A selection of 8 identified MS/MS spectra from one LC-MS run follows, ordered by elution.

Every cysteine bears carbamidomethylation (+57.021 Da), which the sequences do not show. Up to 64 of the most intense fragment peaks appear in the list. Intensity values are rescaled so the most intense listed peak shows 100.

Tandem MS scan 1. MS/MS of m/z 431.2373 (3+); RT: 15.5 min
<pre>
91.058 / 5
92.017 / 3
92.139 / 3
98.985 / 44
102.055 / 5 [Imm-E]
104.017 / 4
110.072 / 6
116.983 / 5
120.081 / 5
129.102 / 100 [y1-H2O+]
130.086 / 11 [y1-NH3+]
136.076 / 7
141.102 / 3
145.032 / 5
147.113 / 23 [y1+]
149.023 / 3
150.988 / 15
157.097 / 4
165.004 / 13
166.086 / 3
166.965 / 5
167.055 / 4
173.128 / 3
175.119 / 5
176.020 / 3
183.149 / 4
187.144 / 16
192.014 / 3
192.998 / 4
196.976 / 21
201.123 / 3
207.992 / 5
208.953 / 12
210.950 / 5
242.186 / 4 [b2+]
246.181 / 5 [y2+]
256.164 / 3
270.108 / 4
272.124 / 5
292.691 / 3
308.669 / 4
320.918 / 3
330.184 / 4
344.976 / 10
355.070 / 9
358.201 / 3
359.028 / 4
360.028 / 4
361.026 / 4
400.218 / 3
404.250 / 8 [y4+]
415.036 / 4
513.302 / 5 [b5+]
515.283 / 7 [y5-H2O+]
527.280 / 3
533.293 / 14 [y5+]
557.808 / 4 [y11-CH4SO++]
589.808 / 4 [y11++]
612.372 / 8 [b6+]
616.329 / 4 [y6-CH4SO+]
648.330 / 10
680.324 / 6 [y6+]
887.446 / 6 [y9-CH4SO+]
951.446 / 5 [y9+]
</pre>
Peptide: IKVGDVM[+15.9949]EGTVK 99%
Modified residues: oxidation on M7
Chemical formula: C55H98N14O19S
Bond coverage: 9 of 11
Precursor neutral mass: 1290.690 Da

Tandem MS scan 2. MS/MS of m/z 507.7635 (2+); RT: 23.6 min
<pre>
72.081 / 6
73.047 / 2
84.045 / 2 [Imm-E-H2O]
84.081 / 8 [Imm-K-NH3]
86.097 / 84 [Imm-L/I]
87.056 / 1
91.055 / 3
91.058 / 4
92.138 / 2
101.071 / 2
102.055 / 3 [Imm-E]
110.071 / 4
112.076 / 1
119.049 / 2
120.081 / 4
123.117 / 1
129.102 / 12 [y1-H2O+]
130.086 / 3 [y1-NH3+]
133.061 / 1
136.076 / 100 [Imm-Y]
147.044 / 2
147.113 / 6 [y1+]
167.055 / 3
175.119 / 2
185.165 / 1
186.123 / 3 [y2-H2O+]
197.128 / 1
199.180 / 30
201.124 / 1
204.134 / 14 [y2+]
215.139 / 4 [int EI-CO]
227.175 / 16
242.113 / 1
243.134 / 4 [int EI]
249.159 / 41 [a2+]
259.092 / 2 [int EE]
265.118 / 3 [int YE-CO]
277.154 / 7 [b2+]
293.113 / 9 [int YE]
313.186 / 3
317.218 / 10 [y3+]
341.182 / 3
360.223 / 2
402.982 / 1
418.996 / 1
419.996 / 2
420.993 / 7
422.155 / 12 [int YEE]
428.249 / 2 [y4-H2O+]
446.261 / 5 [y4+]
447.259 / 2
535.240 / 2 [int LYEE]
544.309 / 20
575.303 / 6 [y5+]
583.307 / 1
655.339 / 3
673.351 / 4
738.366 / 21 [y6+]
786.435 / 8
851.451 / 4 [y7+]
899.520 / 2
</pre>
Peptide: YLYEEIGK 99%
Modified residues: none
Chemical formula: C48H71N9O15
Bond coverage: 7 of 7
Precursor neutral mass: 1013.512 Da
Another precursor seems to contribute: ILIEPSGVGK, 2+, precursor 506.81. Ions: b2+ 227.175, y4+ 360.223, y5+ 447.259, y6+ 544.309, y7+ 673.351, y8+ 786.435, y9+ 899.520

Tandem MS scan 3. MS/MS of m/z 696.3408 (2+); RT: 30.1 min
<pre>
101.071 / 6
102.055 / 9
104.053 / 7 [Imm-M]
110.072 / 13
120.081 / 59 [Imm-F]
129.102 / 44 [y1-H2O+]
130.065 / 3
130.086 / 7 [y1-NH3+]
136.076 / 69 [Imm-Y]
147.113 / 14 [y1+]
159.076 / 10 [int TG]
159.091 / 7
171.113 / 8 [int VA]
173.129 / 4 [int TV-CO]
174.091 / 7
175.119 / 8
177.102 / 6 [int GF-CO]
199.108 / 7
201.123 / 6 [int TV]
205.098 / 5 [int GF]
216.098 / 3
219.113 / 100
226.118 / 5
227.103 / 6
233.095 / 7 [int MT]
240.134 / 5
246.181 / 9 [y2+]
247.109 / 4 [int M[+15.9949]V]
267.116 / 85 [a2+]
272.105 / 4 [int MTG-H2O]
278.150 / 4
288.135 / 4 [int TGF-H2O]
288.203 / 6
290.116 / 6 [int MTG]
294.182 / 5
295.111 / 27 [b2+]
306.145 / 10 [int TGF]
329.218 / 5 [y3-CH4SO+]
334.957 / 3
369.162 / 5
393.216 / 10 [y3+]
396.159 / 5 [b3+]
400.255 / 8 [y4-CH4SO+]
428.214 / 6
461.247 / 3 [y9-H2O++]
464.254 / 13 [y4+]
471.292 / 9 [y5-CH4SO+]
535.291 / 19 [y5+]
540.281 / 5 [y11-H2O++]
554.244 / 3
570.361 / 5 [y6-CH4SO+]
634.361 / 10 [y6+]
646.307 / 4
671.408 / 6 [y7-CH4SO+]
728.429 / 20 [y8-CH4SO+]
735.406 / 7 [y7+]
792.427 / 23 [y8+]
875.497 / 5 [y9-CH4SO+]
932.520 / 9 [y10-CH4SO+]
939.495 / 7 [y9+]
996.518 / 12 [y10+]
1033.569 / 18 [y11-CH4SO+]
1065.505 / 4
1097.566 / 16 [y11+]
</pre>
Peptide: YMTGFGTVAAM[+15.9949]VK 99%
Modified residues: oxidation on M11
Chemical formula: C62H98N14O18S2
Bond coverage: 11 of 12
Precursor neutral mass: 1390.667 Da

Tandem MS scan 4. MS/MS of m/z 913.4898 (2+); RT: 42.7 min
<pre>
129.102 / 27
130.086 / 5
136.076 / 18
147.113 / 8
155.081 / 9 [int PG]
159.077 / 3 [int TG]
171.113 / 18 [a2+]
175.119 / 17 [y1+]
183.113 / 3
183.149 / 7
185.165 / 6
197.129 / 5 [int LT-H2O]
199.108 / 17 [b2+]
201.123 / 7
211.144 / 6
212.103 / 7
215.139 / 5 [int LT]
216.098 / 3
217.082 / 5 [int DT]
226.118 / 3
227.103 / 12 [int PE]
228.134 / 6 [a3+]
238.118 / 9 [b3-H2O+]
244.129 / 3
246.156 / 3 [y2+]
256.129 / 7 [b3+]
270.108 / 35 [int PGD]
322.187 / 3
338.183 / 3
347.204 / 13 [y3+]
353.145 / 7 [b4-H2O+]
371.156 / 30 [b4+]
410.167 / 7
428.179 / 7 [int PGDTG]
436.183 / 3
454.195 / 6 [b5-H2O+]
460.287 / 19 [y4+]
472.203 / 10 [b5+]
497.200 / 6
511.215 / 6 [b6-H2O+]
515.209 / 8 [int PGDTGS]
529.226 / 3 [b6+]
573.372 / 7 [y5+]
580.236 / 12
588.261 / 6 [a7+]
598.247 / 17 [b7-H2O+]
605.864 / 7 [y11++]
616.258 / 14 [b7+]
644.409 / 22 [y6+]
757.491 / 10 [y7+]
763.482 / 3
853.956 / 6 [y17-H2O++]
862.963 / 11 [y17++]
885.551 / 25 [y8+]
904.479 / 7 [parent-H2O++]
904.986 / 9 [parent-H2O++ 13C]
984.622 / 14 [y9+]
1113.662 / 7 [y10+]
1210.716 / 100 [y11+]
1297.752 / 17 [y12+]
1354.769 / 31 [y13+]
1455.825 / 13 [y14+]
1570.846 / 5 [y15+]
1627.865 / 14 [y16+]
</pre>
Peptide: TPGDTGSPEVQIAILTAR 99%
Modified residues: none
Chemical formula: C78H132N22O28
Bond coverage: 17 of 17
Precursor neutral mass: 1824.965 Da

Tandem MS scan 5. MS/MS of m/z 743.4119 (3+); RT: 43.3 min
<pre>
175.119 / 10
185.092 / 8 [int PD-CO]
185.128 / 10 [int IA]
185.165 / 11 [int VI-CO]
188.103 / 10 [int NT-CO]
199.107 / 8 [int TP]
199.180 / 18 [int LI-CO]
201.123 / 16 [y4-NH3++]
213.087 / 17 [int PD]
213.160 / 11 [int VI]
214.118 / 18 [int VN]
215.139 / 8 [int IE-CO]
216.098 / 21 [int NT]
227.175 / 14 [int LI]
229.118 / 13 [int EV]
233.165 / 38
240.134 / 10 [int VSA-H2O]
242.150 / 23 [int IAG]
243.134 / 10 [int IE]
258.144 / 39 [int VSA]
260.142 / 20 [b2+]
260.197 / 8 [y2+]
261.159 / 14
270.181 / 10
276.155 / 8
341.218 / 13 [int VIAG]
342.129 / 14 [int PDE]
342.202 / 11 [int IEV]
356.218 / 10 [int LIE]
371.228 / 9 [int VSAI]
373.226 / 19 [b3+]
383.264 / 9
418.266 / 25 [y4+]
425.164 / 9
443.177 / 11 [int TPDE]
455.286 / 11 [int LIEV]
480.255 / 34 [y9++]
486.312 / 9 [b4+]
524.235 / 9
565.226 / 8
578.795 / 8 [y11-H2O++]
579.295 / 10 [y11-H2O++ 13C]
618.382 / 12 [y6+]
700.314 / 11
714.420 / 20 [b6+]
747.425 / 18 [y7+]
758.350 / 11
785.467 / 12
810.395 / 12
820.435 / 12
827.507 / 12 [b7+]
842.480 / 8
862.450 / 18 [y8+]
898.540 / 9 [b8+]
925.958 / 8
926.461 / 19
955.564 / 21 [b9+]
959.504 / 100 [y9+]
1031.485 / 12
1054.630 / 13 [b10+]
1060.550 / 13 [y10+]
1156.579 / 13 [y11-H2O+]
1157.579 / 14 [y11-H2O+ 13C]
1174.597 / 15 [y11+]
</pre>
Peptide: MKLIEVIAGVNTPDETVSAIK 99%
Modified residues: none
Chemical formula: C98H170N24O32S
Bond coverage: 15 of 20
Precursor neutral mass: 2227.214 Da

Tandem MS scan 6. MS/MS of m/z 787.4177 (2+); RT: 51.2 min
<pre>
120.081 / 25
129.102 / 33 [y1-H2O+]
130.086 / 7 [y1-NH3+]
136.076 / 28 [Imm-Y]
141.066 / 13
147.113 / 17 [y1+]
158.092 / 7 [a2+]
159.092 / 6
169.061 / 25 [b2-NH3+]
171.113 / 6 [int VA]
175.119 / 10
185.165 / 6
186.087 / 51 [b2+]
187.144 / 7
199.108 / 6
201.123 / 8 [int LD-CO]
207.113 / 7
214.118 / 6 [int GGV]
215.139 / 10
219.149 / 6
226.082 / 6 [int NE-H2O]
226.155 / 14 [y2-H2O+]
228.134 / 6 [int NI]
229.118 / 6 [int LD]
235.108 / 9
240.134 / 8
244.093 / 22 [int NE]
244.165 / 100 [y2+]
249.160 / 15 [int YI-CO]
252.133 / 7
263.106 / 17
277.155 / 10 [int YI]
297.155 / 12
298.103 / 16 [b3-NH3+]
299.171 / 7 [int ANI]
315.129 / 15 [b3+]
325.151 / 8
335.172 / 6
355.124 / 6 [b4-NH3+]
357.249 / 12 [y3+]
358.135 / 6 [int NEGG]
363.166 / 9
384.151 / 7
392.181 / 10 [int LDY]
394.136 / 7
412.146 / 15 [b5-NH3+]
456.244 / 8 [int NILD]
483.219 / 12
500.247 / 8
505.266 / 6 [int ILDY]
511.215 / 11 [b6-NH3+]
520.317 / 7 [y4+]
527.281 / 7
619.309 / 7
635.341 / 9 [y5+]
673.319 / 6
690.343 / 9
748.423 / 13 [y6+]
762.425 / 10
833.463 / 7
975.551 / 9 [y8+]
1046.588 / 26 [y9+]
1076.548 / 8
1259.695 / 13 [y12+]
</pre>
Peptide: ANEGGVANILDYIPK 98%
Modified residues: none
Chemical formula: C70H112N18O23
Bond coverage: 10 of 14
Precursor neutral mass: 1572.821 Da

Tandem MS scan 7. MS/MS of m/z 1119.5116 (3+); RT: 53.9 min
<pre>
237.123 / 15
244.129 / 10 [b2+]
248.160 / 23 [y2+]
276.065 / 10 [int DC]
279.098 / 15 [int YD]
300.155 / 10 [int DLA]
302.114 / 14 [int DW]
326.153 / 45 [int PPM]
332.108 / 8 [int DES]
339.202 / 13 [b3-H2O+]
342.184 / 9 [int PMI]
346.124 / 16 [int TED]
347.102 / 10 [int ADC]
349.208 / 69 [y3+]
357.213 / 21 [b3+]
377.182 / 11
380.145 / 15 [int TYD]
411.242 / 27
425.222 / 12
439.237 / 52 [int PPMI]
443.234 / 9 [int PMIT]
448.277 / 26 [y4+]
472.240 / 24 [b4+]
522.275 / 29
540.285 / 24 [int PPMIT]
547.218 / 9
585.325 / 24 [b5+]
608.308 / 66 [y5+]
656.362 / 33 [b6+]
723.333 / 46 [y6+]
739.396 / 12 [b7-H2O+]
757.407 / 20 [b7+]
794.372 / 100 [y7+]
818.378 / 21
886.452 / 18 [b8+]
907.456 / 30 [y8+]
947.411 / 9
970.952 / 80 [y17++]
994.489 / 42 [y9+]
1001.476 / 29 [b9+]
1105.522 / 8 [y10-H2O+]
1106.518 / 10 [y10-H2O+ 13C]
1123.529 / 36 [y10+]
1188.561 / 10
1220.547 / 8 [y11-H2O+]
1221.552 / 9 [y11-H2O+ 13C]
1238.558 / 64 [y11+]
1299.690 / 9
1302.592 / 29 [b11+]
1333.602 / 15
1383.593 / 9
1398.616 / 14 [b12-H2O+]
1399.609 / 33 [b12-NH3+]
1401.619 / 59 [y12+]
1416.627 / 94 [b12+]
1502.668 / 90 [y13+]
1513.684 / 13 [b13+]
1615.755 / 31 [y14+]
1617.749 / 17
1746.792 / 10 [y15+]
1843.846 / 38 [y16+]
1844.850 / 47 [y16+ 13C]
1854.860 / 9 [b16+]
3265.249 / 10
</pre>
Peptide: DKLDLATEDWDNPPMITYDESIADCVTTK 99%
Modified residues: only the fixed ones
Chemical formula: C144H222N34O54S2
Bond coverage: 25 of 28
Precursor neutral mass: 3355.513 Da

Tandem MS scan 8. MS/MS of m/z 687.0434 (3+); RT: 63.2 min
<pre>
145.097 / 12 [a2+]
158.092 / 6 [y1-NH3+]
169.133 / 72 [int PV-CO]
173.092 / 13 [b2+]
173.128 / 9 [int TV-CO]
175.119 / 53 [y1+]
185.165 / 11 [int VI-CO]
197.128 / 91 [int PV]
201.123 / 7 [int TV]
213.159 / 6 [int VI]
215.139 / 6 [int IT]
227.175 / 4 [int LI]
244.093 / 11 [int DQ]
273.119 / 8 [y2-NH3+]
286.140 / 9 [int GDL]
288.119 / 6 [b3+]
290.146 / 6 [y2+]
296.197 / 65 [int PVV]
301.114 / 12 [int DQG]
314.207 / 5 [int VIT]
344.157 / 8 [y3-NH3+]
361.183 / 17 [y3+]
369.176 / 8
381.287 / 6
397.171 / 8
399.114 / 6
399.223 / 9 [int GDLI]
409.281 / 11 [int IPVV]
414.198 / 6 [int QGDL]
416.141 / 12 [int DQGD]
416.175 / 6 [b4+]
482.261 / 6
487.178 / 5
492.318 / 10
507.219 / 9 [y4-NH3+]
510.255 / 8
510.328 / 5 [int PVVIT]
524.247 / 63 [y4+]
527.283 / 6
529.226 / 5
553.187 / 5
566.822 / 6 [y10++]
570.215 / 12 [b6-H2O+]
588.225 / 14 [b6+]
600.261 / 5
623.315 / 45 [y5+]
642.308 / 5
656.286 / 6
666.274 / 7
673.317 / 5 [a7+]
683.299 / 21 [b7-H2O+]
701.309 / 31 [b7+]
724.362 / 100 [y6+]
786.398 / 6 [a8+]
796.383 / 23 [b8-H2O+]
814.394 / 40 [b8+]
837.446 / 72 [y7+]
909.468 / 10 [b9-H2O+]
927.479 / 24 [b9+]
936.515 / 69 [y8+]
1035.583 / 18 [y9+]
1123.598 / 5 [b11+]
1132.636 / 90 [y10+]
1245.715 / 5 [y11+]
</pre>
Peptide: TADQGDLIIPVVITVYADR 99%
Modified residues: none
Chemical formula: C92H151N23O30
Bond coverage: 16 of 18
Precursor neutral mass: 2058.108 Da

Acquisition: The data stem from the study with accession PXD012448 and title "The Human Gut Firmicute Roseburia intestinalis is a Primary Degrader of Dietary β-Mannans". The sample comes from Roseburia intestinalis L1-82. Sample details: strain: L1-82; genome: PRJNA30005; medium: YCFA with 0.5% acetylated galactoglucomannan; time: mid-exponential phase. Proteins were digested with trypsin. Spectra from Q Exactive, fragmentation method HCD.